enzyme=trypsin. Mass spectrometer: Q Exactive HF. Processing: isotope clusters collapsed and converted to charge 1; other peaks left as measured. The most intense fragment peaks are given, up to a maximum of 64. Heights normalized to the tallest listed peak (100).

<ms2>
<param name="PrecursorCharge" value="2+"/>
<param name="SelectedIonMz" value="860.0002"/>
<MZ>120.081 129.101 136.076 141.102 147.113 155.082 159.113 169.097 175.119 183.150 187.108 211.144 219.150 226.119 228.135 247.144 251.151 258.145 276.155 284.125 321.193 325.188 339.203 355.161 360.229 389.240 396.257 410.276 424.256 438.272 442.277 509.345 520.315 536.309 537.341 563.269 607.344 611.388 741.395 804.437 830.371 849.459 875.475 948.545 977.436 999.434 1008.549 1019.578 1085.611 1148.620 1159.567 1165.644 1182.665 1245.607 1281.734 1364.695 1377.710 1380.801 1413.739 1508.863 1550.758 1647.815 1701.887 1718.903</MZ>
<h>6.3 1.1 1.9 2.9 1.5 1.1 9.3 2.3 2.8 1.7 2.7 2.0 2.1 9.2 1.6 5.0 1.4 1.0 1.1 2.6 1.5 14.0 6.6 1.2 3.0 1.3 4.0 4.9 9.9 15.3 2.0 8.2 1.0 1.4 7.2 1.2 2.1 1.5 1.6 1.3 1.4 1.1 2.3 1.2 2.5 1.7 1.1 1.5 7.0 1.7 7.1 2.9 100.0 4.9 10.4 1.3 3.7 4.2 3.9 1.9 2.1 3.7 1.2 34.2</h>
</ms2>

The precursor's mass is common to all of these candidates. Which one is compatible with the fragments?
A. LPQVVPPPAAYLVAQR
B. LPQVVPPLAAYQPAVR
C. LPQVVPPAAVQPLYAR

Option B. How many b and y ions does each candidate match? 10 for A, 13 for B and 10 for C.

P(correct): 0.99
Peak labels: 1182.665 (y11), 438.272 (b4), 325.188 (internal PQV), 1281.734 (y12), 424.256 (internal PQVV), 226.119 (internal PQ), 509.345 (a5), 537.341 (b5), 1085.611 (y10), 339.203 (b3), 410.276 (a4), 1380.801 (y13), 141.102 (internal PA-CO), 1165.644 (y11-NH3), 175.119 (y1), 875.475 (y8), 169.097 (internal PA), 442.277 (y4), 211.144 (b2), 1508.863 (y14), 136.076 (Imm-Y), 183.150 (a2), 228.135 (internal QV), 321.193 (b3-H2O), 804.437 (y7), 520.315 (b5-NH3)